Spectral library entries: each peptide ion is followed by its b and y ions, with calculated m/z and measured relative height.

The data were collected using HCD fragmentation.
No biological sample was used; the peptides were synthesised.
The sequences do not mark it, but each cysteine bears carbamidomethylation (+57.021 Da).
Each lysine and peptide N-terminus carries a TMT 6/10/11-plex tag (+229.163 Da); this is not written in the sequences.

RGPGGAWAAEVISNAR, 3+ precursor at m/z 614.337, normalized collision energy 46
175.119 = 100 y1, 193.639 = 11 b1^2, 222.150 = 4 b2^2, 246.156 = 23 y2, 270.676 = 1 b3^2, 299.187 = 6 b4^2, 327.698 = 33 b5^2, 360.199 = 14 y3, 363.216 = 38 b6^2, 386.271 = 29 b1,
447.231 = 78 y4, 456.256 = 98 b7^2, 491.775 = 97 b8^2, 527.293 = 50 b9^2, 560.315 = 77 y5, 591.815 = 66 b10^2, 597.367 = 6 b4, 641.349 = 10 b11^2, 654.388 = 41 b5, 659.383 = 68 y6,
725.426 = 73 b6, 788.426 = 45 y7, 798.428 = 3 b14^2, 859.463 = 55 y8, 911.505 = 22 b7, 930.500 = 42 y9, 982.542 = 12 b8, 1053.579 = 7 b9, 1116.580 = 6 y10, 1182.622 = 16 b10,
1281.690 = 2 b11, 1455.734 = 2 y15

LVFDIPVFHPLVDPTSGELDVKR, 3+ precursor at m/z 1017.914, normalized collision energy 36
343.254 = 20 b1, 442.323 = 18 b2, 589.391 = 14 b3, 631.445 = 20 y3, 649.379 = 18 b9^2, 665.880 = 90 y10^2, 704.418 = 96 b4, 754.447 = 18 b11^2, 803.982 = 14 b12^2, 817.502 = 100 b5,
861.495 = 45 b13^2, 877.996 = 41 y14^2, 1013.623 = 18 b7, 1118.120 = 20 y18^2, 1160.692 = 53 b8, 1297.751 = 16 b9, 1330.753 = 98 y10, 1445.780 = 14 y11, 1754.985 = 16 y14

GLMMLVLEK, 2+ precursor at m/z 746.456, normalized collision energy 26
287.192 = 17 b1, 376.276 = 100 y1, 400.276 = 50 b2, 505.318 = 66 y2, 531.316 = 56 b3, 618.402 = 98 y3, 662.357 = 73 b4, 717.471 = 87 y4, 775.441 = 82 b5, 830.555 = 61 y5,
874.509 = 99 b6, 961.595 = 54 y6, 987.593 = 52 b7, 1092.636 = 48 y7, 1116.636 = 71 b8, 1205.720 = 14 y8

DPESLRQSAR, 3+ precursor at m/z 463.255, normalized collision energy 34
175.119 = 13 y1, 246.156 = 1 y2, 333.188 = 3 y3, 345.197 = 45 b1, 365.720 = 1 y6^2, 409.236 = 24 y7^2, 442.250 = 4 b2, 461.247 = 8 y4, 464.258 = 6 b6^2, 522.283 = 100 y9^2,
528.288 = 2 b7^2, 571.292 = 11 b3, 571.804 = 4 b8^2, 607.322 = 8 b9^2, 658.325 = 5 b4

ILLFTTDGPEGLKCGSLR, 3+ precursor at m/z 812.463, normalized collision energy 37
175.119 = 13 y1, 288.203 = 1 y2, 343.254 = 33 b1, 375.235 = 1 y3, 432.257 = 3 y4, 456.338 = 24 b2, 475.276 = 1 y6^2, 560.329 = 17 y8^2, 569.422 = 24 b3, 592.287 = 3 y5,
673.377 = 6 y10^2, 701.887 = 100 y11^2, 716.491 = 14 b4, 759.401 = 4 y12^2, 809.925 = 5 y13^2, 817.539 = 6 b5, 860.448 = 6 y14^2, 918.586 = 2 b6, 933.983 = 7 y15^2, 949.545 = 2 y6,
990.525 = 7 y16^2, 1033.613 = 16 b7, 1047.067 = 9 y17^2, 1074.592 = 2 b16^2, 1090.635 = 4 b8, 1119.651 = 3 y8, 1131.134 = 3 b17^2, 1345.746 = 1 y10, 1402.767 = 4 y11

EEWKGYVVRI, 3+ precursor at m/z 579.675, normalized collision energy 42
132.102 = 4 y1, 288.203 = 9 y2, 359.213 = 28 b1, 387.271 = 5 y3, 488.255 = 35 b2, 516.300 = 18 b4^2, 544.811 = 71 b5^2, 625.385 = 9 y8^2, 626.342 = 100 b6^2, 674.335 = 14 b3,
675.877 = 55 b7^2, 689.906 = 7 y9^2, 706.425 = 17 y6, 725.411 = 34 b8^2

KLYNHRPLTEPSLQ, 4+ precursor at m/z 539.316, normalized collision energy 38
147.076 = 100 y1, 260.160 = 13 y2, 294.218 = 14 b1^2, 350.760 = 20 b2^2, 424.264 = 4 b6^3, 432.291 = 9 b3^2, 444.245 = 2 y4, 489.313 = 8 b4^2, 494.310 = 4 b8^3, 527.992 = 11 b9^3,
571.007 = 93 b10^3, 587.428 = 7 b1, 603.358 = 55 b11^3, 632.368 = 46 b12^3, 635.893 = 9 b6^2, 670.063 = 3 b13^3, 700.512 = 3 b2, 787.420 = 2 y7, 791.485 = 5 b9^2, 856.006 = 35 b10^2,
904.533 = 4 b11^2, 948.049 = 12 b12^2

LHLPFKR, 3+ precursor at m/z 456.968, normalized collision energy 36
175.119 = 43 y1, 240.660 = 19 b2^2, 266.692 = 2 y2^2, 297.202 = 6 b3^2, 340.226 = 1 y3^2, 343.254 = 45 b1, 345.729 = 2 b4^2, 388.753 = 21 y4^2, 419.263 = 2 b5^2, 445.295 = 10 y5^2,
480.313 = 100 b2, 513.824 = 34 y6^2, 532.377 = 1 y2, 593.397 = 39 b3, 597.892 = 23 b6^2, 679.445 = 1 y3, 776.498 = 35 y4, 837.518 = 3 b5, 889.582 = 9 y5, 1026.641 = 2 y6

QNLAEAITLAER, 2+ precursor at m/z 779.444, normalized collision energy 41
175.119 = 100 y1, 304.162 = 9 y2, 358.229 = 56 b1, 375.199 = 8 y3, 472.272 = 58 b2, 488.283 = 12 y4, 585.356 = 42 b3, 589.330 = 14 y5, 656.393 = 40 b4, 702.414 = 3 y6,
773.452 = 39 y7, 785.435 = 79 b5, 856.473 = 77 b6, 902.494 = 13 y8, 969.557 = 26 b7, 973.531 = 32 y9, 1070.604 = 13 b8, 1086.615 = 14 y10, 1200.658 = 29 y11